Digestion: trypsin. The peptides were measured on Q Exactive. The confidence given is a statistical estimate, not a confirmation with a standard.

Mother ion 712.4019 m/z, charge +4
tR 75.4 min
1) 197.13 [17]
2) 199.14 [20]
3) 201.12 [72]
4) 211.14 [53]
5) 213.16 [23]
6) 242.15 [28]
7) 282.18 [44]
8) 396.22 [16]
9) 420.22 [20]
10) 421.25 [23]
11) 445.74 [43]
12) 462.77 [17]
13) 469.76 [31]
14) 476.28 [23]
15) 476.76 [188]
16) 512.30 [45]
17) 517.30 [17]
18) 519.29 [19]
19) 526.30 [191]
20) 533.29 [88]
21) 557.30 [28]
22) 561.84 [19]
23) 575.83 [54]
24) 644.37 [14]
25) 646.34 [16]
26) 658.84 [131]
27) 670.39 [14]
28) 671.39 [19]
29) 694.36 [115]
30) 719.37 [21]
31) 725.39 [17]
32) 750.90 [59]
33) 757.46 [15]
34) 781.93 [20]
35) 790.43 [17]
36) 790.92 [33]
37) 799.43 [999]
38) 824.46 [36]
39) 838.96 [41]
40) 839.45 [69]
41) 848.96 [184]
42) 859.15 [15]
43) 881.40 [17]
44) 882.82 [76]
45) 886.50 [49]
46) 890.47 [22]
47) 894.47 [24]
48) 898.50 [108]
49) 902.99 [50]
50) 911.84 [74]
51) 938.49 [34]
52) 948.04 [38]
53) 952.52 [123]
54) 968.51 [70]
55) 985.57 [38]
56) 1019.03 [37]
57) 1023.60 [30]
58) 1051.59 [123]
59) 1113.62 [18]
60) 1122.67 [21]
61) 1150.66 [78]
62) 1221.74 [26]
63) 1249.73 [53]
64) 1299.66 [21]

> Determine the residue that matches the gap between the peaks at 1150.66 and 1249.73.
The match is valine (V): gap 99.07, residue mass 99.07.

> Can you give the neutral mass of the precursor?
With 1.00728 as the proton mass, (m/z − 1.00728) × 4 = 2845.578 Da.

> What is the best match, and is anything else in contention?
* LSAERPGLQVVVPLAPTIDREEITSR: 99%

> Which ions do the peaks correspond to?
y4 476.28, y7 890.47, y7^2 445.74, y11^2 658.84, y12^2 694.36, y13^2 750.90, y14^2 799.43, y14^3 533.29, y15^2 848.96, y16^2 898.50, y17^2 948.04, y23^3 859.15, y24^3 882.82, y25^3 911.84, b2 201.12, b5 557.30, b8 824.46, b9 952.52, b9^2 476.76, b10 1051.59, b10^2 526.30, b11 1150.66, b11^2 575.83, b12 1249.73, y11-NH3 1299.66, y14-H2O^2 790.43, y14-NH3^2 790.92, b10-H2O^2 517.30, a10 1023.60, internal VP 197.13, internal VV 199.14, internal PL 211.14, internal LQ 242.15, internal PLA 282.18, internal PGLQ 396.22

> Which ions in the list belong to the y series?
y4, y7, y11, y12, y13, y14, y15, y16, y17, y23, y24 and y25.

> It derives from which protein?
Lipid-A-disaccharide synthase (lpxB, Q1D393), residues 217 to 242.

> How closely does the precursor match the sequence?
The computed m/z is 712.3988; the error is therefore +4.3 ppm.

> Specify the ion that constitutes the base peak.
The ion at m/z 799.43 is y14^2, corresponding to the last 14 residues (PLAPTIDREEITSR), charge 2+.